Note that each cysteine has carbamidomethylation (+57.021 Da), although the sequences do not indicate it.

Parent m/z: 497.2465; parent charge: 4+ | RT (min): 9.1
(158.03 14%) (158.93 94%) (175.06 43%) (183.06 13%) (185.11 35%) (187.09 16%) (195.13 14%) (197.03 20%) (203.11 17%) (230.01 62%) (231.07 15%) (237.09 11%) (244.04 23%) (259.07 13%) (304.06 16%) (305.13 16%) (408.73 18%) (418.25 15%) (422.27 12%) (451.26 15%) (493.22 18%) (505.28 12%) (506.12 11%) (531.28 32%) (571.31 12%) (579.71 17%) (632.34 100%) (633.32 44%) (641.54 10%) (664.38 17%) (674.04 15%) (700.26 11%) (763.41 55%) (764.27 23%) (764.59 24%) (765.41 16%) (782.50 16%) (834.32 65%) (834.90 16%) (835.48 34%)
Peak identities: y1 +R 175.06; b8 834.32; b15++ 763.41; y2-NH3 259.07; y7-H2O or b18+++ 571.31
ID: VCGAVMDTLKQHGAGAGGTR (50%) or something unlisted (50%)
Precursor neutral mass: 1984.957 Da

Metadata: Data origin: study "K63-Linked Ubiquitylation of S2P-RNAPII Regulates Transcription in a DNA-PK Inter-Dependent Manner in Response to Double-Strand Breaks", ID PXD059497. Sample organism: Homo sapiens. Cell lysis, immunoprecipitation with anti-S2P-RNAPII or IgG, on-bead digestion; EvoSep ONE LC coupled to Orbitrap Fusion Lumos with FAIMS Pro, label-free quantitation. Digested with trypsin. Fragmentation was carried out by HCD, with Orbitrap Fusion Lumos as the instrument. Fragment tolerance: 0.5 m/z.